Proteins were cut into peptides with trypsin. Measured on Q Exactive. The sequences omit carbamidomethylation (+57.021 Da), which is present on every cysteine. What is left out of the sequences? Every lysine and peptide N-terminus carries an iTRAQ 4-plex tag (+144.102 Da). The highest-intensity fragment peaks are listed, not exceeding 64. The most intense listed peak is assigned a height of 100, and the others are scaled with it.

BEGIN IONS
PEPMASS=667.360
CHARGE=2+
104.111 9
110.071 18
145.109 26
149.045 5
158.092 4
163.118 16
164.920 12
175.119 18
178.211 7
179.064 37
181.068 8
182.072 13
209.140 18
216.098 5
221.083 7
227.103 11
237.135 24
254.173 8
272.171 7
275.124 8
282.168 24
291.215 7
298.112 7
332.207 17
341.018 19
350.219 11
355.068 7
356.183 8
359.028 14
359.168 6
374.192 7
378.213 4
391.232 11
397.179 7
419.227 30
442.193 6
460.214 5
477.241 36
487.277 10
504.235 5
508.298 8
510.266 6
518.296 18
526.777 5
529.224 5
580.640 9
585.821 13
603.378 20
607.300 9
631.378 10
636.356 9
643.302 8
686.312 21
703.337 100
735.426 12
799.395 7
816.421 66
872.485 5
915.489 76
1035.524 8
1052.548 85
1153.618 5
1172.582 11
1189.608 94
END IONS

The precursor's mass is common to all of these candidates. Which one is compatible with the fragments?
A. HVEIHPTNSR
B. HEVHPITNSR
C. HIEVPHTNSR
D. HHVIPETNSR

D, peptide HHVIPETNSR. Matches (b and y ions) = 6 for A, 5 for B, 6 for C and 11 for D.

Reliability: 99%
Assignments: 110.071 = H immonium, 145.109 = cleaved tag, 158.092 = y1-NH3, 175.119 = y1, 209.140 = HV-CO internal, 216.098 = TN internal, 227.103 = PE internal, 237.135 = HV internal, 254.173 = a1, 282.168 = b1, 350.219 = HVI internal, 359.168 = y3-NH3, 391.232 = a2, 419.227 = b2, 442.193 = PETN internal, 460.214 = y4-NH3, 477.241 = y4, 518.296 = b3, 526.777 = y9++, 529.224 = PETNS internal, 631.378 = b4, 686.312 = y6-NH3, 703.337 = y6, 799.395 = y7-NH3, 816.421 = y7, 915.489 = y8, 1035.524 = y9-NH3, 1052.548 = y9